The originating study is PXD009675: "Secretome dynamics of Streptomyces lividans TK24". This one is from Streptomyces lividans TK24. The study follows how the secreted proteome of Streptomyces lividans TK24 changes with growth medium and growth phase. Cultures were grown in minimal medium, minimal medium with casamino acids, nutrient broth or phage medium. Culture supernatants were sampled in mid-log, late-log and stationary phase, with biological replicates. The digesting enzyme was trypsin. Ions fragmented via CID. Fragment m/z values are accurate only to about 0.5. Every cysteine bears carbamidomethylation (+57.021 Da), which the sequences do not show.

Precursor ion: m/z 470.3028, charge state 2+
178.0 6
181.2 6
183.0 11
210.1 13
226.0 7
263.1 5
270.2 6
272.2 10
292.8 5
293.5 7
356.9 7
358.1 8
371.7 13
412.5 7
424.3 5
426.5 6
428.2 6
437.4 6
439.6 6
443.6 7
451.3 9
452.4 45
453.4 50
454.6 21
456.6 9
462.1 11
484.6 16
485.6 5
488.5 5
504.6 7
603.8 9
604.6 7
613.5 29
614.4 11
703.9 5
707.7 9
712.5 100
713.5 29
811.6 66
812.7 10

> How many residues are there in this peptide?
Length: 8 residues.

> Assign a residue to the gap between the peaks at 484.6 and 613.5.
The separation is 128.9, consistent with glutamate (E) at residue mass 129.0.

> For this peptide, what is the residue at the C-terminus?
The residue is arginine (R).

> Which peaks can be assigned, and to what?
y2 +PR 272.2
y4 +LV 484.6
y5 +E 613.5
y6 +V 712.5
y6++ 356.9
y7 +V 811.6
b4 456.6
b2-H2O 210.1
y4 13C 485.6
y5 13C 614.4
y6 13C 713.5
y7 13C 812.7

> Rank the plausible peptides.
KVVELVPR (99%)

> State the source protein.
Esterase (SLIV_07140, A0ABN4DRQ2), residues 118 to 125.